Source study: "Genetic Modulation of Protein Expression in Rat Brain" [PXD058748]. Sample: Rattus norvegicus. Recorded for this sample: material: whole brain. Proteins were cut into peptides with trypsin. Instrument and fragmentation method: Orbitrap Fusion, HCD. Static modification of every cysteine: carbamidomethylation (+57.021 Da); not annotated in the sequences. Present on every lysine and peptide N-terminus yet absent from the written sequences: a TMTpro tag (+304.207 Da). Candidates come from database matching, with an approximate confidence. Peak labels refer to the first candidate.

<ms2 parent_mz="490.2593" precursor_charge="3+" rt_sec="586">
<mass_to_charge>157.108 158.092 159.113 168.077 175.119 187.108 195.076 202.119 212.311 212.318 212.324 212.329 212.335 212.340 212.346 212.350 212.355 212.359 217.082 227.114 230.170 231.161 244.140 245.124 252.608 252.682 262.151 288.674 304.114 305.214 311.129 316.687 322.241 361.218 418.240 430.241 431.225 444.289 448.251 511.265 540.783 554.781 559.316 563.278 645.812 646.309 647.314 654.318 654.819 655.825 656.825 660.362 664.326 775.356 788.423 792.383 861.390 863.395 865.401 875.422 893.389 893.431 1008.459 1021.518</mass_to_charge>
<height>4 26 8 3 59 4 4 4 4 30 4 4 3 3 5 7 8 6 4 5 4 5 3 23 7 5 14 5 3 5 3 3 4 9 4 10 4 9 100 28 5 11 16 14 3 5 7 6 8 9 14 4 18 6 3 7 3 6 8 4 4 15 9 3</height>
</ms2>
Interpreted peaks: y1 175.119 | y2 262.151 | y3 361.218 | y4 448.251 | y5 563.278 | y6 664.326 | y7 792.383 | y8 893.431 | y9 1008.459 | b1²⁺ 231.161 | b2²⁺ 288.674 | b6 1021.518 | b6²⁺ 511.265 | b7²⁺ 554.781 | y1-H2O 157.108 | y1-NH3 158.092 | y2-H2O 244.140 | y2-NH3 245.124 | y4-H2O 430.241 | y4-NH3 431.225 | y6-H2O 646.309 | y7-NH3 775.356 | y8-H2O 875.422 | b2-NH3 559.316 | b3-NH3 660.362 | b4-NH3 788.423 | SV-CO internal 159.113 | SV internal 187.108 | DT internal 217.082 | TDS internal 304.114 | cleaved tag 305.214
Suggested sequence: RDTQTDSVSR - confident
Share of listed intensity explained: 68%; Protein: Protein phosphatase 1 regulatory subunit 12A (Ppp1r12a, Q10728)